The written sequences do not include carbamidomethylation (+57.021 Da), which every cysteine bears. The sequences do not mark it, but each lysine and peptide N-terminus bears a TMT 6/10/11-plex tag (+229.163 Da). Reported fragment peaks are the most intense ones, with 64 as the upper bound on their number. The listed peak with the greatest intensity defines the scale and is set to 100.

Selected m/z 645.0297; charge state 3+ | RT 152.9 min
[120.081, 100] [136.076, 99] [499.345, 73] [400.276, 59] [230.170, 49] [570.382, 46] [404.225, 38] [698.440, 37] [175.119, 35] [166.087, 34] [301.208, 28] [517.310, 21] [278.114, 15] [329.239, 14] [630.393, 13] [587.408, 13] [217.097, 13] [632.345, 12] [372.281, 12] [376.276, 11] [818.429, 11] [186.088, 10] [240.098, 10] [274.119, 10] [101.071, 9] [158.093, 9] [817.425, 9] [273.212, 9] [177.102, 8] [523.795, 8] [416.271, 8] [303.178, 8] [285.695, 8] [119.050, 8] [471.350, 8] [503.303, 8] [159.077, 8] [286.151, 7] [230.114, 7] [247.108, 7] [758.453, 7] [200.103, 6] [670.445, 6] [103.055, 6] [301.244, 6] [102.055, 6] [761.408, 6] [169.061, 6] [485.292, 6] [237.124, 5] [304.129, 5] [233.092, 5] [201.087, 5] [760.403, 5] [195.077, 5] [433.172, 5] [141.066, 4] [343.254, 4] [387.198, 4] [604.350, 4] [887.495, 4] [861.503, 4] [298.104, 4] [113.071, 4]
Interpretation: AVVAQYNAEQLITQR
Certainty: 0.99
Modified residues: only the fixed ones | Chemical formula: C82[13C]4H142N23[15N]O26 | Calculated mass: 1932.0632 Da | Error: +2.1 ppm | Intensity explained: 63% | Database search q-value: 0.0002 | Species: Emiliania huxleyi | Residues the ladder does not order: N7-A8
Ions assigned:
m/z 175.119: y1
m/z 303.178: y2
m/z 404.225: y3
m/z 517.310: y4
m/z 630.393: y5
m/z 758.453: y6
m/z 887.495: y7
m/z 301.208: b1
m/z 400.276: b2
m/z 499.345: b3
m/z 570.382: b4
m/z 698.440: b5
m/z 861.503: b6
m/z 158.093: y1-NH3
m/z 286.151: y2-NH3
m/z 387.198: y3-NH3
m/z 273.212: a1
m/z 372.281: a2
m/z 471.350: a3
m/z 670.445: a5
m/z 186.088: internal-NA
m/z 200.103: internal-AQ
m/z 201.087: internal-AE
m/z 230.114: internal-TQ
m/z 278.114: internal-YN
m/z 101.071: Imm-Q
m/z 102.055: Imm-E
m/z 136.076: Imm-Y
m/z 230.170: tag ion

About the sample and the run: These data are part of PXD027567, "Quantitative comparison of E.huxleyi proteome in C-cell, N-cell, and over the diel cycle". Sample source (organism): Emiliania huxleyi. Proteolysis: trypsin. The mass spectrometer used was Q Exactive HF, with HCD as the fragmentation method.